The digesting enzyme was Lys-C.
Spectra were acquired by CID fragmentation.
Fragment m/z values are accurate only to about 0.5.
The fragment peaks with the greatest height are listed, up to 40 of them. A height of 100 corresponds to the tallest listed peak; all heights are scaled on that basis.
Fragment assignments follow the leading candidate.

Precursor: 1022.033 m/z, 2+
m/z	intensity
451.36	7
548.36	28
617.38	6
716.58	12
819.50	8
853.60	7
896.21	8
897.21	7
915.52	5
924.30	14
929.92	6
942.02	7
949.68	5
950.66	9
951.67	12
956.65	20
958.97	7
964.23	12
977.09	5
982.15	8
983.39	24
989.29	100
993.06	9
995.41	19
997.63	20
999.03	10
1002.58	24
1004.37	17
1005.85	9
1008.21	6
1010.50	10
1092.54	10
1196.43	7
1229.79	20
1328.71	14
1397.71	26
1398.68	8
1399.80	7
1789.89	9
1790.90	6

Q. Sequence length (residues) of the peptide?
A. Its length is 12 residues.

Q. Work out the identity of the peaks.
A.
mz,ion
451.36,y1 +K[+304.2071]
548.36,y2 +P
951.67,y5 +HVS[+79.9663]
819.50,b5
1092.54,b7 +C[+57.0215]L
1229.79,b8 +H
1328.71,b9 +V
617.38,y3-H3PO4
716.58,y4-H3PO4
853.60,y5-H3PO4
1397.71,b10-H3PO4
1398.68,b10-H3PO4 isotope

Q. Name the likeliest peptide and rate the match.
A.
1. [+304.2071]-QLGSEC[+57.0215]LHVS[+79.9663]PK[+304.2071] | 0.99

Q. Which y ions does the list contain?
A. y1, y2 and y5.